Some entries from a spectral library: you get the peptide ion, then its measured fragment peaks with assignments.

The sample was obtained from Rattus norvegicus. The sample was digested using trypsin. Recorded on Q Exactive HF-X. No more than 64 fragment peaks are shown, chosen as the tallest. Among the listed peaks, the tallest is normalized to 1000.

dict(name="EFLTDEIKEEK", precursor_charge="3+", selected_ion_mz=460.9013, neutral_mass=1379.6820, peaks=[(215.0300, 63), (215.1400, 160, "internal LT"), (217.0800, 387, "internal TD"), (217.1400, 389), (231.1100, 1000), (232.1200, 105), (233.1700, 112), (240.1300, 133), (242.1900, 87), (244.1300, 54), (245.0800, 194), (249.1200, 363, "a2"), (258.1400, 365, "y2-H2O"), (259.1100, 79, "b2-H2O"), (260.2000, 186), (271.1400, 228), (276.1600, 305, "y2"), (277.1200, 72, "b2"), (301.1300, 90), (323.6900, 67, "y5++"), (346.1200, 265), (373.1900, 79), (375.2200, 69), (379.2100, 281, "y6-H2O++"), (387.1900, 242, "y3-H2O"), (388.2100, 83, "y6++"), (400.2000, 89), (405.2000, 215, "y3"), (407.2600, 172), (418.2100, 167), (419.2000, 62), (437.2100, 82, "y7-NH3++"), (445.7300, 269, "y7++"), (448.7500, 78), (454.8900, 58, "precursor-H2O+++"), (459.2100, 85, "internal LTDE"), (482.2600, 52), (487.2400, 112, "y8-H2O++"), (496.2500, 632, "y8++"), (500.2700, 87, "internal EIKE"), (501.2400, 86), (515.2800, 69, "y4-H2O"), (533.2900, 406, "y4"), (534.3000, 66), (543.7800, 58, "y9-H2O++"), (552.7900, 120, "y9++"), (553.3000, 72), (561.3000, 55), (575.3100, 63), (615.3000, 87), (620.3700, 97), (646.3800, 332, "y5"), (675.3500, 145), (677.4000, 652), (688.4000, 95), (716.3500, 84), (757.4100, 77, "y6-H2O"), (759.4300, 88), (775.4200, 257, "y6"), (776.4400, 124), (789.4300, 65), (890.4500, 357, "y7"), (991.4900, 194, "y8"), (992.5100, 62)])
Est. probability: 0.99

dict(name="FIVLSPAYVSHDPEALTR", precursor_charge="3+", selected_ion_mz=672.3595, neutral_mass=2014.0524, peaks=[(201.1200, 38), (213.1600, 129, "internal IV"), (225.1000, 36, "internal SH"), (233.1600, 1000), (234.1700, 136), (235.1100, 28, "internal AY"), (235.1400, 29), (238.1200, 46, "internal SPA-H2O"), (253.0900, 31), (256.1300, 140, "internal SPA"), (261.1600, 630, "b2"), (262.1600, 101), (276.1700, 32, "y2"), (300.1900, 48, "internal VLS"), (304.1700, 21), (315.2100, 27), (332.1600, 231, "internal PAY"), (340.1200, 45), (348.1900, 22), (360.2300, 170, "b3"), (369.2100, 29), (389.2500, 25, "y3"), (391.2000, 75), (403.2300, 61), (419.1900, 93, "internal SPAY"), (431.2300, 71, "internal PAYV"), (439.1900, 26), (460.2900, 110, "y4"), (469.7400, 43, "y8++"), (490.2700, 40), (500.2500, 29), (513.2500, 64, "y9++"), (513.7600, 30), (518.2600, 91, "internal PAYVS"), (532.2800, 24), (562.7900, 52, "y10++"), (602.2600, 29), (631.3500, 39), (644.3200, 117, "y11++"), (669.3600, 24, "y6-NH3"), (679.8400, 61, "y12++"), (684.4300, 40), (686.3800, 915, "y6"), (719.3600, 25, "y13-H2O++"), (728.3600, 385, "y13++"), (762.8800, 32, "y14-H2O++"), (770.3500, 74), (771.8800, 246, "y14++"), (801.4100, 154, "y7"), (828.4300, 79, "y15++"), (828.9200, 66), (847.4900, 45), (857.3800, 47), (877.9500, 94, "y16++"), (938.4700, 189, "y8"), (946.5600, 29), (1025.5000, 450, "y9"), (1069.5400, 31), (1124.5699, 211, "y10"), (1287.6300, 95, "y11"), (1358.6600, 55, "y12"), (1359.6801, 31), (1455.7300, 74, "y13"), (1543.7600, 27)])
Est. probability: 0.99

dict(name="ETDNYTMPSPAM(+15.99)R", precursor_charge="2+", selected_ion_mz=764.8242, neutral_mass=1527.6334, peaks=[(209.1400, 588), (230.0800, 101), (231.1000, 55, "b2"), (233.1700, 106), (234.1700, 74), (237.1300, 453), (243.1300, 57), (244.0900, 157), (260.2000, 231), (261.1600, 117), (261.2000, 117), (267.1100, 84), (328.1100, 59, "b3-H2O"), (331.1300, 74), (332.2100, 233), (350.2200, 78), (357.1800, 126), (361.2200, 123), (391.1600, 169), (397.1400, 126), (426.2500, 114, "y4-CH4SO"), (442.1600, 133, "b4-H2O"), (443.1400, 54, "b4-NH3"), (446.2600, 64), (447.2600, 83), (459.1500, 81), (476.1800, 69), (476.2500, 170), (477.2600, 226), (478.2800, 57), (486.2300, 56), (490.2500, 99, "y4"), (503.2800, 197), (504.3000, 270), (505.2500, 406), (513.2800, 53, "y5-CH4SO"), (560.2000, 70), (578.2200, 97), (590.3000, 148), (605.2200, 145, "b5-H2O"), (610.3300, 944, "y6-CH4SO"), (618.3300, 61), (623.2300, 71, "b5"), (651.3600, 231), (661.2500, 72), (671.2300, 96), (674.3300, 1000, "y6"), (688.2600, 80), (689.2500, 132), (706.2800, 88, "b6-H2O"), (729.3900, 68), (741.3700, 223, "y7-CH4SO"), (776.3600, 77), (805.3700, 278, "y7"), (842.4200, 488, "y8-CH4SO"), (906.4200, 340, "y8"), (908.4100, 62), (923.4300, 127), (1005.4800, 94, "y9-CH4SO"), (1051.4800, 126, "y9-H2O"), (1069.4600, 66), (1179.5500, 97), (1292.6200, 527), (1391.7300, 66)])
Est. probability: 0.85
Other possibilities: ETDNYTMPSP(+15.99)AMR, 0.10

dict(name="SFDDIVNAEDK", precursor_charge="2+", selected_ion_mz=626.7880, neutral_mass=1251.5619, peaks=[(201.1200, 53), (203.1200, 585), (207.1100, 1000, "a2"), (208.1200, 92), (211.1400, 41), (213.7900, 63), (214.1200, 55, "internal VN"), (215.1400, 23), (226.1200, 26), (231.0600, 34, "internal DD"), (231.1200, 179), (235.1100, 217, "b2"), (242.1500, 23), (246.1800, 34), (262.1400, 108, "y2"), (263.1000, 52, "internal FD"), (271.1400, 24), (282.1500, 23), (285.1600, 43), (296.2000, 26), (300.1600, 23), (303.1100, 27), (315.1300, 29, "internal NAE"), (335.1400, 24), (343.2300, 504), (344.1400, 78), (344.2400, 53), (345.1600, 48), (350.1400, 59, "b3"), (373.1700, 72, "y3-H2O"), (378.1300, 52, "internal FDD"), (391.1800, 46, "y3"), (418.1700, 39), (426.7600, 79), (427.2700, 23), (430.1600, 25), (435.1900, 23), (436.1800, 42), (443.2200, 33, "y8-H2O++"), (462.2200, 108, "y4"), (465.1600, 103, "b4"), (510.2900, 34), (550.2500, 29), (553.3700, 234), (559.2300, 43, "y5-NH3"), (576.2600, 201, "y5"), (654.4200, 68), (664.3400, 26), (675.3300, 299, "y6"), (681.3600, 24), (755.4600, 32), (788.4100, 77, "y7"), (791.4000, 30), (845.4600, 24), (845.9600, 34), (852.5200, 145), (881.4800, 33), (903.4400, 124, "y8"), (909.5400, 176), (1001.4400, 24, "y9-NH3"), (1006.5600, 86), (1010.5200, 32), (1018.4700, 306, "y9"), (1023.5800, 274)])
Est. probability: 0.99